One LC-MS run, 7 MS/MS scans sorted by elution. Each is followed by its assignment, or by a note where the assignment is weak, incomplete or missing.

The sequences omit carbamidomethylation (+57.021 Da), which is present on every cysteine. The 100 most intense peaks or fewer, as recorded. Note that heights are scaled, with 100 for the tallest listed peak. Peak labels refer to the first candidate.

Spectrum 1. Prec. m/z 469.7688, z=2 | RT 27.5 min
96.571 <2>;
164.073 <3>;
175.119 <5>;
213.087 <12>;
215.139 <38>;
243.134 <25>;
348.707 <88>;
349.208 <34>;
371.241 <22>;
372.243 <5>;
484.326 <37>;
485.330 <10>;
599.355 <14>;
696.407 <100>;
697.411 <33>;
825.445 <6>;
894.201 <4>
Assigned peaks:
- y1 +R, 175.119
- y3 +PV, 371.241
- y4 +L, 484.326
- y5 +D, 599.355
- y6 +P, 696.407
- y6^2, 348.707
- y7 +E, 825.445
- b2 +IE, 243.134
- a2, 215.139
- internal PD, 213.087
- y6^2 M+1, 349.208
- y3 M+1, 372.243
- y4 M+1, 485.330
- y6 M+1, 697.411
Putative IDs:
1) IEPDLPVR - 0.99
Modifications: none
Theoretical neutral mass: 937.5233 Da
Peptide ends: one end was not made by the enzyme

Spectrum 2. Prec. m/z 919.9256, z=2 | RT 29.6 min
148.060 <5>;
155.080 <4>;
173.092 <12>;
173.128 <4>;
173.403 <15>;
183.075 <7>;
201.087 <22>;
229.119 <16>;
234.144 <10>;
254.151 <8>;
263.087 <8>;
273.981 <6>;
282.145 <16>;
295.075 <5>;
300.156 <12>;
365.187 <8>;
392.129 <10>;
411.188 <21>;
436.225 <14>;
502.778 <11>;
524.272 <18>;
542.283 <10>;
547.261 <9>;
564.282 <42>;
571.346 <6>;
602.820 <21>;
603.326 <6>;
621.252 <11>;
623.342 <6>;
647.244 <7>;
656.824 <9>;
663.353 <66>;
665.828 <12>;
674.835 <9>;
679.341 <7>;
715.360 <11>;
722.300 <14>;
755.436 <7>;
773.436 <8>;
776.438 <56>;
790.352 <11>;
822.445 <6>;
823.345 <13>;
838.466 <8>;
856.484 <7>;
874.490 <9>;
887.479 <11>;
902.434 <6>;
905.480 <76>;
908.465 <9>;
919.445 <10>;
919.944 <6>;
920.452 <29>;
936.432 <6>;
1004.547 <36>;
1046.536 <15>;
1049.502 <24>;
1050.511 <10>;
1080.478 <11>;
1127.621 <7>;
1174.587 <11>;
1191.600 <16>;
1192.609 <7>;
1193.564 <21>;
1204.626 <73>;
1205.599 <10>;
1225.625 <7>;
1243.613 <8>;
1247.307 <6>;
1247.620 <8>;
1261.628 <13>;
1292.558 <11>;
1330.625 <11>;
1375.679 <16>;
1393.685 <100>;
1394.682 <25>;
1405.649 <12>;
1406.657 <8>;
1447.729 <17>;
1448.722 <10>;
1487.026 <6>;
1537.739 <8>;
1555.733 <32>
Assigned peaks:
- y1 +E, 148.060
- y2 +D, 263.087
- y3 +E, 392.129
- y7, 790.352
- y11, 1292.558
- y12 +I, 1405.649
- b9, 1049.502
- b11 +PT, 1247.620
- b12^2 +T, 674.835
- b13 +V, 1447.729
- b12-H2O, 1330.625
- b12-H2O^2, 665.828
- b13-H2O^2, 715.360
- b9 M+1, 1050.511
- y12 M+1, 1406.657
- b13 M+1, 1448.722
Putative IDs:
1) FGTQITTHYPTTVEDE - 0.85
Modifications: none
Theoretical neutral mass: 1837.8370 Da
Peptide ends: one end was not made by the enzyme

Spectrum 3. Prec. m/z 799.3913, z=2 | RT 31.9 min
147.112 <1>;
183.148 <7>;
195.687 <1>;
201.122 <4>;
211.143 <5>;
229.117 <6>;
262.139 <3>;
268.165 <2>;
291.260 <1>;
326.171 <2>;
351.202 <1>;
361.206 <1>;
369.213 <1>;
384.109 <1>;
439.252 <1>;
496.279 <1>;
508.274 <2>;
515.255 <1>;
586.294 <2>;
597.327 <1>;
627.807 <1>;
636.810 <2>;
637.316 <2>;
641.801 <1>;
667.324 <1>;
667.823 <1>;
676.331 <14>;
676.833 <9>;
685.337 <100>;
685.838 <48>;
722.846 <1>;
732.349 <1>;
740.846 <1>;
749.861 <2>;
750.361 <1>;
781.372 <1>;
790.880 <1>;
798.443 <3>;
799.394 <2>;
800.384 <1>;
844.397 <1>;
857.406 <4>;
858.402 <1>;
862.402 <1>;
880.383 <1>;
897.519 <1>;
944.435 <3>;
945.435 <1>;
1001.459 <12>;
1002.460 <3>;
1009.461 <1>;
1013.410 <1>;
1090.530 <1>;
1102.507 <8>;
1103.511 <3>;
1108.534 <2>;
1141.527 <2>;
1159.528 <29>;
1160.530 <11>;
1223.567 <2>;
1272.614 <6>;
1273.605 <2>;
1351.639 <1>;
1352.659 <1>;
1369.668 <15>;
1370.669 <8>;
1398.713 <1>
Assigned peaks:
- y1 +K, 147.112
- y2 +D, 262.139
- y3 +V, 361.206
- y4 +F, 508.274
- y5 +E, 637.316
- y7 +GY, 857.406
- y8 +S, 944.435
- y9 +G, 1001.459
- y10 +T, 1102.507
- y11 +G, 1159.528
- y12 +L, 1272.614
- y12^2, 636.810
- y13 +P, 1369.668
- y13^2, 685.337
- y14^2 +E, 749.861
- b2 +VE, 229.117
- b3 +P, 326.171
- b4 +L, 439.252
- b5 +G, 496.279
- b6 +T, 597.327
- y11-H2O, 1141.527
- y12-H2O^2, 627.807
- y13-H2O, 1351.639
- y13-H2O^2, 676.331
- y14-H2O^2, 740.846
- a2, 201.122
- precursor-NH3^2, 790.880
- precursor^2, 799.394
- internal PL-CO, 183.148
- internal PL, 211.143
- internal PLG, 268.165
- internal PLGT, 369.213
- y13-H2O^2 M+1, 676.833
- y13^2 M+1, 685.838
- y14^2 M+1, 750.361
- y7 M+1, 858.402
- y8 M+1, 945.435
- y9 M+1, 1002.460
- y10 M+1, 1103.511
- y11 M+1, 1160.530
- y13 M+1, 1370.669
Putative IDs:
1) VEPLGTGSGYEFVDK - 0.99
Modifications: none
Theoretical neutral mass: 1596.7672 Da
Peptide ends: one end was not made by the enzyme

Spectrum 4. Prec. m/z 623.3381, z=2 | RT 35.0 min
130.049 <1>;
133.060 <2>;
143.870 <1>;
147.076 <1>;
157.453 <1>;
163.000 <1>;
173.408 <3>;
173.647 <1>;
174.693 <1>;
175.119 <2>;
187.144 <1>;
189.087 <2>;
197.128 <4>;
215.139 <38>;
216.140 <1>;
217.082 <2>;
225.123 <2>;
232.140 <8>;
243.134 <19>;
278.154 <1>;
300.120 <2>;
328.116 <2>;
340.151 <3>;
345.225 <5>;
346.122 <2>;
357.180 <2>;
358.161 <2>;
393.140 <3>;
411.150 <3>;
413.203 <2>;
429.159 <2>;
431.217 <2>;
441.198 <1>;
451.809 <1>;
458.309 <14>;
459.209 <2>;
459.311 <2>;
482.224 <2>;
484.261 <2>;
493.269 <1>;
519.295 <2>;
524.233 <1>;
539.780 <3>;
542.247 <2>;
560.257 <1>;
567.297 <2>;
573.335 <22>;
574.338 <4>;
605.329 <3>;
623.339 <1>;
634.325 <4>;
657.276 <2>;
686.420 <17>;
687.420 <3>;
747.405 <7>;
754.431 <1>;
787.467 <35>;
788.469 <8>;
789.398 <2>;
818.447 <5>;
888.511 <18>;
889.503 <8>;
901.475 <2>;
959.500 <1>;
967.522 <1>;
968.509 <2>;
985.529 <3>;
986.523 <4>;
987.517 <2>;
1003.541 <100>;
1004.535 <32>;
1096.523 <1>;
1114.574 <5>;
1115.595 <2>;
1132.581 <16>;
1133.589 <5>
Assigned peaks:
- y1 +R, 175.119
- y2 +G, 232.140
- y3 +L, 345.225
- y4 +L, 458.309
- y5 +D, 573.335
- y6 +L, 686.420
- y7 +T, 787.467
- y8 +T, 888.511
- y9 +N[Deamidated], 1003.541
- y10 +E, 1132.581
- b2 +LE, 243.134
- b3 +N[Deamidated], 358.161
- b4 +T, 459.209
- b5 +T, 560.257
- y9-H2O, 985.529
- y9-NH3, 986.523
- y9-H2O^2, 493.269
- y10-H2O, 1114.574
- b2-H2O, 225.123
- b3-H2O, 340.151
- b4-H2O, 441.198
- b5-H2O, 542.247
- a2, 215.139
- a4, 431.217
- precursor^2, 623.339
- internal N[Deamidated]T-CO, 189.087
- internal N[Deamidated]T, 217.082
- internal EN[Deamidated]T-H2O, 328.116
- internal EN[Deamidated]T, 346.122
- a2 M+1, 216.140
- y4 M+1, 459.311
- y5 M+1, 574.338
- y6 M+1, 687.420
- y7 M+1, 788.469
- y10 M+1, 1133.589
Putative IDs:
1) LEN[Deamidated]TTLDLLGR - 0.98
Modifications: deamidation on N3
Theoretical neutral mass: 1244.6612 Da

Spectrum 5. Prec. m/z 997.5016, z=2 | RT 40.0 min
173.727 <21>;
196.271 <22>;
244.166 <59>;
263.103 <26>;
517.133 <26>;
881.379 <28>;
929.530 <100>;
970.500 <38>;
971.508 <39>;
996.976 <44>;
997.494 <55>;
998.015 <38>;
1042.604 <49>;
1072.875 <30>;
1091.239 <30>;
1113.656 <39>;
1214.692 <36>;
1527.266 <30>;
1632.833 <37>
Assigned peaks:
- y2 +PK, 244.166
- y9, 929.530
- y10 +I, 1042.604
- y11 +A, 1113.656
- y12 +T, 1214.692
- y16, 1632.833
- b2 +FD, 263.103
Putative IDs:
1) FDVSSDETAISSELGVIPK - 0.90
Modifications: none
Theoretical neutral mass: 1992.9892 Da
Peptide ends: one end was not made by the enzyme

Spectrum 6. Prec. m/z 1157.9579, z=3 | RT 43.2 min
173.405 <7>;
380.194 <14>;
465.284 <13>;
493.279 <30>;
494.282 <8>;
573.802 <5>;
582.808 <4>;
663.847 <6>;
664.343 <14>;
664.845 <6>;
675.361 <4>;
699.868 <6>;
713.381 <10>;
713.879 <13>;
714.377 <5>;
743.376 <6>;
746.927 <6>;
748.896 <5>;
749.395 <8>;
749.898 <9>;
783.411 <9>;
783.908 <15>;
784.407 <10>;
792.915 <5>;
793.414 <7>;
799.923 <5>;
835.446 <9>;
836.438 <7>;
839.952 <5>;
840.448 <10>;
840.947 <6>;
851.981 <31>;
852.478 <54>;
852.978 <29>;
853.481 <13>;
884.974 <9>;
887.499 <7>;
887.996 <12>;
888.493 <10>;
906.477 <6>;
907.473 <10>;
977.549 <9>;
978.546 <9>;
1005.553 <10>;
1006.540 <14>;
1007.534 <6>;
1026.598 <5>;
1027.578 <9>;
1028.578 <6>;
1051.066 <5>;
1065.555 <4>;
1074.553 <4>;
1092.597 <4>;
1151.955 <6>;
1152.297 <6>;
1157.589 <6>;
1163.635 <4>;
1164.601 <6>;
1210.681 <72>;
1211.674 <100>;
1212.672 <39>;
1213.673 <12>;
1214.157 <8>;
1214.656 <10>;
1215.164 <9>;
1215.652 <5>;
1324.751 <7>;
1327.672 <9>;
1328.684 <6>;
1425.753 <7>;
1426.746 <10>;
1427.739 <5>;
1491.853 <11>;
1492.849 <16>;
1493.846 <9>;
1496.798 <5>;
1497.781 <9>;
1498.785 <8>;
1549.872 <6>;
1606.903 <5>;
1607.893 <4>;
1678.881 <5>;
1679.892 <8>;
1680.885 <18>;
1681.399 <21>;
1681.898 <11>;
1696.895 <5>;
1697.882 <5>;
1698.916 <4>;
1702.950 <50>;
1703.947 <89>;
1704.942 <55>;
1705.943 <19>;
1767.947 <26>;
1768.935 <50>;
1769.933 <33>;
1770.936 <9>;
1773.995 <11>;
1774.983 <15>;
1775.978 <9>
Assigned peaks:
- y10, 1027.578
- y12 +PS, 1211.674
- y13 +I, 1324.751
- y15 +PA, 1492.849
- y15^2, 746.927
- y16 +G, 1549.872
- y17 +G, 1606.903
- y18 +P, 1703.947
- y18^2, 852.478
- y19 +A, 1774.983
- y19^2, 887.996
- y34^2, 1679.892
- b7, 836.438
- b8 +A, 907.473
- b9 +V, 1006.540
- b11 +SA, 1164.601
- b11^2, 582.808
- b12 +Y, 1327.672
- b12^2, 664.343
- b13 +V, 1426.746
- b13^2, 713.879
- b14 +A, 1497.781
- b14^2, 749.395
- b15^2 +S, 792.915
- b16 +L, 1697.882
- b17 +A, 1768.935
- b17^2, 884.974
- b22^2, 1074.553
- b11-H2O^2, 573.802
- b15-H2O^2, 783.908
- b16-NH3, 1680.885
- b16-H2O^2, 840.448
- b22-H2O^2, 1065.555
- b25-H2O^2, 1214.157
- b31-H2O^2, 1496.798
- a9, 978.546
- internal PGGPA, 380.194
- internal PGGPAI, 493.279
- internal PGGPAI M+1, 494.282
- b12^2 M+1, 664.845
- b13^2 M+1, 714.377
- b14^2 M+1, 749.898
- b15-H2O^2 M+1, 784.407
- b15^2 M+1, 793.414
- b16-H2O^2 M+1, 840.947
- y18^2 M+1, 852.978
- y18^2 M+2, 853.481
- y19^2 M+1, 888.493
- y10 M+1, 1028.578
- y12 M+1, 1212.672
- y12 M+2, 1213.673
- b25-H2O^2 M+1, 1214.656
- b25-H2O^2 M+2, 1215.164
- b12 M+1, 1328.684
- b13 M+1, 1427.739
- y15 M+1, 1493.846
- b14 M+1, 1498.785
- y17 M+1, 1607.893
- b16-NH3 M+1, 1681.898
- y18 M+1, 1704.942
- y18 M+2, 1705.943
- b17 M+1, 1769.933
- b17 M+2, 1770.936
- y19 M+1, 1775.978
Putative IDs:
1) LSHQQ[Deamidated]QLAVSAYVASLAPGGPAIPSPNLGLAN[Deamidated]LSK - 0.20
2) LSHQQQ[Deamidated]LAVSAYVASLAPGGPAIPSPNLGLAN[Deamidated]LSK - 0.20
3) LSHQ[Deamidated]QQLAVSAYVASLAPGGPAIPSPNLGLAN[Deamidated]LSK - 0.15
4) LSHQQ[Deamidated]QLAVSAYVASLAPGGPAIPSPN[Deamidated]LGLANLSK - 0.15
Same sequence; the site is what is uncertain.

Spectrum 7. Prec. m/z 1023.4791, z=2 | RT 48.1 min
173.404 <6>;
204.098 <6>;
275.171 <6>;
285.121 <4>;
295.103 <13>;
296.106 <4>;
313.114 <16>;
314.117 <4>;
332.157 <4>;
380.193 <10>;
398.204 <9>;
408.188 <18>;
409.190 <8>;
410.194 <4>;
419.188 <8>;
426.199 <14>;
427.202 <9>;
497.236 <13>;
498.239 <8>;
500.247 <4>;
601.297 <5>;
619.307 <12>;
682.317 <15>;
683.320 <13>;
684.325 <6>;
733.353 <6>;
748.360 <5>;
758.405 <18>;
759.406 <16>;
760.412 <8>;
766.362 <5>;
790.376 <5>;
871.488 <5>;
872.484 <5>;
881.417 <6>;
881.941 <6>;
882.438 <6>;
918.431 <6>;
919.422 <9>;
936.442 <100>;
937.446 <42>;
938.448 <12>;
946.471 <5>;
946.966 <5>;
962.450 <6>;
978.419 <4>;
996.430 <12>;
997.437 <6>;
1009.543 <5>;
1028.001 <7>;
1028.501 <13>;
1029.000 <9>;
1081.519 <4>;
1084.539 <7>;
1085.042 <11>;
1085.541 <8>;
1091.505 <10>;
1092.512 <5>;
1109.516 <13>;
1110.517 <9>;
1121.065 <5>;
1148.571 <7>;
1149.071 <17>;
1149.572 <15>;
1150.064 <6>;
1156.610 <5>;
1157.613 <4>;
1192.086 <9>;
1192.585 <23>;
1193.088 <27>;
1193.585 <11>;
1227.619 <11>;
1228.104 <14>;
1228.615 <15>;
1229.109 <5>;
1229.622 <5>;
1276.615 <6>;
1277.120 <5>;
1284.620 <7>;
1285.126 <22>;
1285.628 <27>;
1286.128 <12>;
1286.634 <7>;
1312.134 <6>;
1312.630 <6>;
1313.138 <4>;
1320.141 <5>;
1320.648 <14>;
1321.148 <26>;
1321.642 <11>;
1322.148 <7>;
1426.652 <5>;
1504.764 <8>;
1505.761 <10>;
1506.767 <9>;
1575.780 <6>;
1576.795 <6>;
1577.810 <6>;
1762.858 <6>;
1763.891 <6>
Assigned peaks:
- y2 +GQ, 204.098
- y3 +Q, 332.157
- y4 +S, 419.188
- y9, 936.442
- b6, 619.307
- b9 +FDD, 996.430
- b10 +I, 1109.516
- b13 +PGY, 1426.652
- y9-H2O, 918.431
- y9-NH3, 919.422
- b6-H2O, 601.297
- b7-H2O, 748.360
- b9-H2O, 978.419
- b10-H2O, 1091.505
- a10, 1081.519
- y9 M+1, 937.446
- y9 M+2, 938.448
- b9 M+1, 997.437
- b10-H2O M+1, 1092.512
- b10 M+1, 1110.517
Putative IDs:
1) TEGLFAFDDIPGYSLSQGQ selected as M+1 - 0.99
Modifications: none
Theoretical neutral mass: 2043.9426 Da

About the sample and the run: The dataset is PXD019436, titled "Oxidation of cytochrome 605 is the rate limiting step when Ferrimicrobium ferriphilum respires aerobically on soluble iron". The sample was prepared from Ferrimicrobium acidiphilum DSM 19497. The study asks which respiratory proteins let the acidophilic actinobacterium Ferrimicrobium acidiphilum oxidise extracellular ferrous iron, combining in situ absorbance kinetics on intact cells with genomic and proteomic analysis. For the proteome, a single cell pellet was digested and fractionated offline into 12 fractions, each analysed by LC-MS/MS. Enzyme used for proteolysis: trypsin. Fragmentation was carried out by HCD, with Orbitrap Fusion as the instrument.